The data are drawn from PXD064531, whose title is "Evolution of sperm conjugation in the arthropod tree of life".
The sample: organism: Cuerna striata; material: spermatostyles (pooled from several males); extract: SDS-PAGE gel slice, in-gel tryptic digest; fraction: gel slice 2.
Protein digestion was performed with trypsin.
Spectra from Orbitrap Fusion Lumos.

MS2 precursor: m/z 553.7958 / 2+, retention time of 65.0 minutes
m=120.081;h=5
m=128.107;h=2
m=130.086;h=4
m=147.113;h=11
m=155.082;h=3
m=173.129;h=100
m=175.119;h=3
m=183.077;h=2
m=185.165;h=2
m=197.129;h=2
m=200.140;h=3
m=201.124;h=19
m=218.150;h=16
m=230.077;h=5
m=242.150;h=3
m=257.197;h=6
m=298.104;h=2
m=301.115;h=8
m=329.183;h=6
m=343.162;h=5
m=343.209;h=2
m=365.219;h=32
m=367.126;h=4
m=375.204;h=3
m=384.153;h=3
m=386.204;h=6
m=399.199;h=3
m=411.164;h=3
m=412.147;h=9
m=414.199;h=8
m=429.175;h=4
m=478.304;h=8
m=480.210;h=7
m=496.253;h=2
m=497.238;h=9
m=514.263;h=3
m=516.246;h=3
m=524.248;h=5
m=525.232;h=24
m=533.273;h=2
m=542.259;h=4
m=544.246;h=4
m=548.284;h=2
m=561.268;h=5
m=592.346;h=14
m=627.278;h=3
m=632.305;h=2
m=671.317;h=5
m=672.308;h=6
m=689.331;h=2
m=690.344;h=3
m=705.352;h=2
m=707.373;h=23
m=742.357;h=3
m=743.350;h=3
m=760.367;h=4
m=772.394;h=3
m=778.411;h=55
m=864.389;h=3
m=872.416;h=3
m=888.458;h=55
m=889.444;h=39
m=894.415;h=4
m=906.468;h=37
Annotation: 173.129 is a2 | 778.411 is y7 | 888.458 is y8-H2O | 889.444 is b8 | 906.468 is y8 | 365.219 is y3 | 707.373 is y6 | 201.124 is b2 | 218.150 is y2 | 592.346 is y5 | 147.113 is y1 | 497.238 is b5-H2O | 301.115 is internal-ADN | 414.199 is internal-ADNI | 478.304 is y4 | 329.183 is b3 | 343.162 is internal-DNI | 230.077 is internal-DN | 120.081 is imm F | 429.175 is internal-QADN | 130.086 is y1-NH3 | 200.140 is y2-H2O | 375.204 is internal-NIF | 872.416 is b8-NH3 | 690.344 is y6-NH3 | 242.150 is internal-LQ
Candidates:
- SLQADNIFAK (99%)
Molecular formula: C49H79N13O16; Calculated monoisotopic mass: 1105.5768 Da; Intensity explained: 76%; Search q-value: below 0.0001; From protein: Fatty acid synthase (g.38084, A0A1B6FRX1)